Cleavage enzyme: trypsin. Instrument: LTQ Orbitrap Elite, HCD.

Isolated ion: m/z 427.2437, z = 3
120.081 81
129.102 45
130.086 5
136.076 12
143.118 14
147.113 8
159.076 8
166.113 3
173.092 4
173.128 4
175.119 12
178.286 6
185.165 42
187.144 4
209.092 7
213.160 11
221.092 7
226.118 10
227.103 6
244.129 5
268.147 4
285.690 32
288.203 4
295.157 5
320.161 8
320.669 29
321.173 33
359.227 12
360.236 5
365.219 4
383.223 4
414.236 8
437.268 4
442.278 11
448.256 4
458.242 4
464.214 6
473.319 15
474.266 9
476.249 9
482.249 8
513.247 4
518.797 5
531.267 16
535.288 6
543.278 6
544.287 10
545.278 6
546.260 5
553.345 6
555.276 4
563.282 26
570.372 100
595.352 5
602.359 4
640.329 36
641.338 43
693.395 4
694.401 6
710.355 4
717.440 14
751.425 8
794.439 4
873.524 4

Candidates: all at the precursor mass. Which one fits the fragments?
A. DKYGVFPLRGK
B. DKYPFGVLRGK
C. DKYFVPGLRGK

A, which is DKYGVFPLRGK. In terms of matched b and y ions, the counts are 14 for A, 7 for B and 7 for C.

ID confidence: very strong
Assignments:
ion	m/z
immonium F	120.081
y1-H2O	129.102
y1-NH3	130.086
immonium Y	136.076
y1	147.113
internal-YG	221.092
b2-H2O	226.118
b2-NH3	227.103
b2	244.129
y5++	285.690
internal-YGV	320.161
y6++	359.227
y3	360.236
y8++	437.268
internal-KYGV	448.256
b4	464.214
y4	473.319
y9++	518.797
a5	535.288
b5-H2O	545.278
b5-NH3	546.260
y5-NH3	553.345
b5	563.282
y5	570.372
b6	710.355
y6	717.440
y8	873.524